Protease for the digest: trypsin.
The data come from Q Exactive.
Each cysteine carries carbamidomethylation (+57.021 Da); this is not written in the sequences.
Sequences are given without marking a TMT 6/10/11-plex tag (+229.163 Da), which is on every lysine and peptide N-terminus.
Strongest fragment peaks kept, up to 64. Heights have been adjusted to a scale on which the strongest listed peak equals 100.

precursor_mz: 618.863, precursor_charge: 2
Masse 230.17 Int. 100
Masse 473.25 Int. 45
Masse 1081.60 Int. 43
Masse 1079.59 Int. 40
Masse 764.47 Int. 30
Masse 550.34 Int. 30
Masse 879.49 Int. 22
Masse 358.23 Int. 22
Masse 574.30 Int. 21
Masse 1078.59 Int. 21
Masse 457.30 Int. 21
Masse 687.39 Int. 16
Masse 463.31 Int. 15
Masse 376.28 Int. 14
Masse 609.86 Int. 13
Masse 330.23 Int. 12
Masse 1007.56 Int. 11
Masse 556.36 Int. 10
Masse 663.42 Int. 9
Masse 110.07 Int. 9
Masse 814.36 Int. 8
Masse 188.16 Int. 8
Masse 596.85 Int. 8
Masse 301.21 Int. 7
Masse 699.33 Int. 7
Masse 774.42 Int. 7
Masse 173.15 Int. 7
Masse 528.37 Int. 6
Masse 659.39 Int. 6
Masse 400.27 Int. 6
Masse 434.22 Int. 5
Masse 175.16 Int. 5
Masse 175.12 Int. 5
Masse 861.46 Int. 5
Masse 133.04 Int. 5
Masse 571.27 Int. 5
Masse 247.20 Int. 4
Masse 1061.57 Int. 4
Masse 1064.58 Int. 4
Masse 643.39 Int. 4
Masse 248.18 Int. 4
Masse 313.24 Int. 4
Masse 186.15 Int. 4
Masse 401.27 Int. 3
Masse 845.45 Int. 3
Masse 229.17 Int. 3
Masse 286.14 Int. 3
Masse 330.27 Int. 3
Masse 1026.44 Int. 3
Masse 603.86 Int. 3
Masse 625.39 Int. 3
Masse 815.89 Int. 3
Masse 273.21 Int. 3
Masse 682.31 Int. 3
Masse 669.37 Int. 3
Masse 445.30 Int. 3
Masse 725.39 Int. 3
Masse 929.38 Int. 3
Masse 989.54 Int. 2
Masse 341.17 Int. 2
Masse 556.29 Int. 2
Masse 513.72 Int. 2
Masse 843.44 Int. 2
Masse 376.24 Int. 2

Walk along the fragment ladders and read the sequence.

The neutral mass is 1235.711 Da for the 2+ precursor at m/z 618.863.

y ions in order from the C-terminus, measured from water plus a proton (19.018):
y1 376.28: +357.26 = K(+229.16)
y2 463.31: +87.03 = S
y3 550.34: +87.03 = S
y4 663.42: +113.08 = L/I
y5 764.47: +101.05 = T
y6 879.49: +115.02 = D
From the last y ion to the intact peptide (MH+): 357.23 = Q with the terminal +229.16

b ions: N-terminus first, starting mass one proton (1.007):
b1 358.23: +357.22 = Q with the terminal +229.16
b2 473.25: +115.02 = D
b3 574.30: +101.05 = T
b4 687.39: +113.09 = L/I
b5 774.42: +87.03 = S
Delta mass, final b ion to full peptide (MH+ minus water): 444.29 = perhaps K(+229.16) + S (order unknown)

The matching peptide is QDTISSK; 1235.713 Da is its calculated mass. The masses do not tell L from I, so that choice is not read from the ladders.

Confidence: near certain, 99%
Ions assigned: 230.17 cleaved tag | 330.23 a1 | 358.23 b1 | 376.28 y1 | 445.30 y2-H2O | 463.31 y2 | 473.25 b2 | 550.34 y3 | 556.29 b3-H2O | 574.30 b3 | 609.86 precursor-H2O 2+ | 659.39 a4 | 663.42 y4 | 669.37 b4-H2O | 687.39 b4 | 764.47 y5 | 774.42 b5 | 843.44 b6-H2O | 879.49 y6